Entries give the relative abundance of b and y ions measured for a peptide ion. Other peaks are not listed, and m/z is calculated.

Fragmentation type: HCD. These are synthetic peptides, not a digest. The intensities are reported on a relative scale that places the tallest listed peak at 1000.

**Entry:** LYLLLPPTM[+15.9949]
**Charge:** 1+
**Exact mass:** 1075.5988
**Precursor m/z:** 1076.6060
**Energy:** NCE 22
Peak m/z     Rel. Int.    label
277.155      2            b2
364.154      3            y3
390.239      17           b3
461.206      1000         y4
503.323      58           b4
574.291      48           y5
616.407      57           b5
687.375      8            y6
713.460      28           b6
800.459      9            y7
810.512      3            b7
911.560      9            b8
963.522      2            y8
//

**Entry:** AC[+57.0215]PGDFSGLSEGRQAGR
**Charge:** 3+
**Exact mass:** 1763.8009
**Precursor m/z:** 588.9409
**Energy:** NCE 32
Peak m/z     Rel. Int.    label
175.119      19           y1
232.075      101          b2
322.683      15           y6++
430.720      8            y8++
431.236      9            y4
487.262      4            y9++
515.773      19           y10++
559.289      60           y11++
632.823      169          y12++
644.359      8            y6
690.337      73           y13++
718.847      169          y14++
767.374      1000         y15++
//

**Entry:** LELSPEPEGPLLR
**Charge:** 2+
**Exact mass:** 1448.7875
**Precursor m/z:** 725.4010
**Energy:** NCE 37
Peak m/z     Rel. Int.    label
175.119      402          y1
243.134      759          b2
356.218      84           b3
391.232      187          y7++
498.340      62           y4
555.361      387          y5
684.404      85           y6
781.457      1000         y7
910.499      82           y8
1007.552     791          y9
1094.584     203          y10
1207.668     93           y11
//

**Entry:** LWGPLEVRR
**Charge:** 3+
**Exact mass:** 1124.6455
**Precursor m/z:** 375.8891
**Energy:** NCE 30
Peak m/z     Rel. Int.    label
175.119      163          y1
215.648      50           y3++
280.169      6            y4++
300.171      36           b2
331.220      6            y2
336.711      7            y5++
385.238      161          y6++
413.748      1000         y7++
430.288      32           y3
506.788      436          y8++
559.331      28           y4
672.415      20           y5
826.489      10           y7
//

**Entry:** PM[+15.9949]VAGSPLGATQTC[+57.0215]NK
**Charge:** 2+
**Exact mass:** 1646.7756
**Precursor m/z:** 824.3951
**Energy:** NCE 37
Peak m/z     Rel. Int.    label
147.113      54           y1
245.095      1000         b2
261.156      128          y2
344.164      295          b3
415.201      66           b4
421.186      147          y3
522.234      219          y4
545.271      18           y10++
559.254      40           b6
650.293      68           y5
751.340      111          y6
822.377      48           y7
879.399      166          y8
992.483      49           y9
1089.536     196          y10
1233.589     53           y12
1304.626     64           y13
//

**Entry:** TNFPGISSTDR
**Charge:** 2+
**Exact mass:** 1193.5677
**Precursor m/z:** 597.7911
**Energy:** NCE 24
Peak m/z     Rel. Int.    label
175.119      21           y1
216.098      837          b2
290.146      5            y2
363.166      396          b3
368.185      1            y7++
391.194      9            y3
416.712      338          y8++
460.219      12           b4
478.226      36           y4
490.246      510          y9++
517.241      8            b5
547.267      6            y10++
565.258      175          y5
630.325      31           b6
678.342      23           y6
717.357      6            b7
735.363      114          y7
832.416      1000         y8
979.484      132          y9
1020.463     1            b10
1093.527     2            y10
//

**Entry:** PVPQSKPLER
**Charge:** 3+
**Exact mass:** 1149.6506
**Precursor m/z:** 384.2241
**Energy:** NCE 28
Peak m/z     Rel. Int.    label
175.119      69           y1
197.128      151          b2
257.653      52           y4++
319.187      38           b6++
417.246      43           y3
429.246      58           y7++
477.772      1000         y8++
514.298      300          y4
527.306      53           y9++
642.393      42           y5
729.425      244          y6
857.484      34           y7
//